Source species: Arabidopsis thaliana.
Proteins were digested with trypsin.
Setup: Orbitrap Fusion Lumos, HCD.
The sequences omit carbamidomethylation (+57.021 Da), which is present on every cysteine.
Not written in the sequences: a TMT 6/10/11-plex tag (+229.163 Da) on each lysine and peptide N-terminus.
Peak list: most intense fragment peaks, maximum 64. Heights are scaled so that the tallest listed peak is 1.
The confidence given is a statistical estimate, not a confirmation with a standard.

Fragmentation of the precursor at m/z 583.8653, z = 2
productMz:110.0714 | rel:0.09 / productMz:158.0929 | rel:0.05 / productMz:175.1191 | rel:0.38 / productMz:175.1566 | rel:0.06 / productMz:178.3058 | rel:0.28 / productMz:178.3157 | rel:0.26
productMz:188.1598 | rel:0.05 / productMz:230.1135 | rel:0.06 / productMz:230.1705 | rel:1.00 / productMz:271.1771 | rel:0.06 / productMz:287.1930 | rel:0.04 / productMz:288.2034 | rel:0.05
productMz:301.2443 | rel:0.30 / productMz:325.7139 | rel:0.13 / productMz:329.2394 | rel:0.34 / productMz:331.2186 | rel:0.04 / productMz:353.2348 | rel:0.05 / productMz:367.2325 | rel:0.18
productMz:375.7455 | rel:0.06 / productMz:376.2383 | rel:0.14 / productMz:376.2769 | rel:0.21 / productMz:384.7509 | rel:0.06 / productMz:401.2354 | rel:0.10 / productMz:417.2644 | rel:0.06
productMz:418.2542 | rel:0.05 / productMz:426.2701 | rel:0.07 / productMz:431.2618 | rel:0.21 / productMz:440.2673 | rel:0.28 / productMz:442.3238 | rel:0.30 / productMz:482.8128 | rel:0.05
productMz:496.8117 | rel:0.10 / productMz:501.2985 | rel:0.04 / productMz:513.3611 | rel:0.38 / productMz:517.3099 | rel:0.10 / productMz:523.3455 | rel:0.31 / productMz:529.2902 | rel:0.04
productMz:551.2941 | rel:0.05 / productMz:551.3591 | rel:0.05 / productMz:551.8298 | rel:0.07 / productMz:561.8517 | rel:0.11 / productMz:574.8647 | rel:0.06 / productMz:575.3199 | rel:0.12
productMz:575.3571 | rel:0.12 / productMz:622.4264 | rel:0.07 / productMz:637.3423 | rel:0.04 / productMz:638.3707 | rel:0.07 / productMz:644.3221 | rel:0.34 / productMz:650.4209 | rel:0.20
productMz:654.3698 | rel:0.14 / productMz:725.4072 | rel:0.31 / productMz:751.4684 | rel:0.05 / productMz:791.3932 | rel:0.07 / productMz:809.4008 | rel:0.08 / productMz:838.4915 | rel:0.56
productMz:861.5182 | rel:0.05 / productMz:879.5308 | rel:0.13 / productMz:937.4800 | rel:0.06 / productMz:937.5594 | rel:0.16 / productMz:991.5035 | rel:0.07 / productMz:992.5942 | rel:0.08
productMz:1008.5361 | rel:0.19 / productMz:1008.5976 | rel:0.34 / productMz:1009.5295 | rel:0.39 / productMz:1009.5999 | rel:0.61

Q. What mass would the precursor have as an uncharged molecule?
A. Applying (m/z − 1.00728) × 2 yields 1165.716 Da.

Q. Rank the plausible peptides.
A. VLAHTQIR (confidence 0.99)

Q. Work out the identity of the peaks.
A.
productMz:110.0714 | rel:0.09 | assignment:imm H / productMz:158.0929 | rel:0.05 | assignment:y1-NH3 / productMz:175.1191 | rel:0.38 | assignment:y1 / productMz:175.1566 | rel:0.06 | assignment:unknown / productMz:178.3058 | rel:0.28 | assignment:unknown / productMz:178.3157 | rel:0.26 | assignment:unknown
productMz:188.1598 | rel:0.05 | assignment:unknown / productMz:230.1135 | rel:0.06 | assignment:internal-TQ / productMz:230.1705 | rel:1.00 | assignment:cleaved tag / productMz:271.1771 | rel:0.06 | assignment:y2-NH3 / productMz:287.1930 | rel:0.04 | assignment:unknown / productMz:288.2034 | rel:0.05 | assignment:y2
productMz:301.2443 | rel:0.30 | assignment:a1 / productMz:325.7139 | rel:0.13 | assignment:b4++ / productMz:329.2394 | rel:0.34 | assignment:b1 / productMz:331.2186 | rel:0.04 | assignment:unknown / productMz:353.2348 | rel:0.05 | assignment:unknown / productMz:367.2325 | rel:0.18 | assignment:b5-H2O++
productMz:375.7455 | rel:0.06 | assignment:unknown / productMz:376.2383 | rel:0.14 | assignment:b5++ / productMz:376.2769 | rel:0.21 | assignment:unknown / productMz:384.7509 | rel:0.06 | assignment:unknown / productMz:401.2354 | rel:0.10 | assignment:unknown / productMz:417.2644 | rel:0.06 | assignment:unknown
productMz:418.2542 | rel:0.05 | assignment:unknown / productMz:426.2701 | rel:0.07 | assignment:unknown / productMz:431.2618 | rel:0.21 | assignment:b6-H2O++ / productMz:440.2673 | rel:0.28 | assignment:b6++ / productMz:442.3238 | rel:0.30 | assignment:b2 / productMz:482.8128 | rel:0.05 | assignment:unknown
productMz:496.8117 | rel:0.10 | assignment:b7++ / productMz:501.2985 | rel:0.04 | assignment:unknown / productMz:513.3611 | rel:0.38 | assignment:b3 / productMz:517.3099 | rel:0.10 | assignment:y4 / productMz:523.3455 | rel:0.31 | assignment:unknown / productMz:529.2902 | rel:0.04 | assignment:unknown
productMz:551.2941 | rel:0.05 | assignment:unknown / productMz:551.3591 | rel:0.05 | assignment:unknown / productMz:551.8298 | rel:0.07 | assignment:unknown / productMz:561.8517 | rel:0.11 | assignment:unknown / productMz:574.8647 | rel:0.06 | assignment:prec-H2O++ / productMz:575.3199 | rel:0.12 | assignment:unknown
productMz:575.3571 | rel:0.12 | assignment:prec-NH3++ / productMz:622.4264 | rel:0.07 | assignment:a4 / productMz:637.3423 | rel:0.04 | assignment:y5-NH3 / productMz:638.3707 | rel:0.07 | assignment:unknown / productMz:644.3221 | rel:0.34 | assignment:unknown / productMz:650.4209 | rel:0.20 | assignment:b4
productMz:654.3698 | rel:0.14 | assignment:y5 / productMz:725.4072 | rel:0.31 | assignment:y6 / productMz:751.4684 | rel:0.05 | assignment:b5 / productMz:791.3932 | rel:0.07 | assignment:unknown / productMz:809.4008 | rel:0.08 | assignment:unknown / productMz:838.4915 | rel:0.56 | assignment:y7
productMz:861.5182 | rel:0.05 | assignment:b6-H2O / productMz:879.5308 | rel:0.13 | assignment:b6 / productMz:937.4800 | rel:0.06 | assignment:unknown / productMz:937.5594 | rel:0.16 | assignment:unknown / productMz:991.5035 | rel:0.07 | assignment:unknown / productMz:992.5942 | rel:0.08 | assignment:unknown
productMz:1008.5361 | rel:0.19 | assignment:unknown / productMz:1008.5976 | rel:0.34 | assignment:unknown / productMz:1009.5295 | rel:0.39 | assignment:unknown / productMz:1009.5999 | rel:0.61 | assignment:unknown

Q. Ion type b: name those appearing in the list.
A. b1, b2, b3, b4, b5, b6 and b7.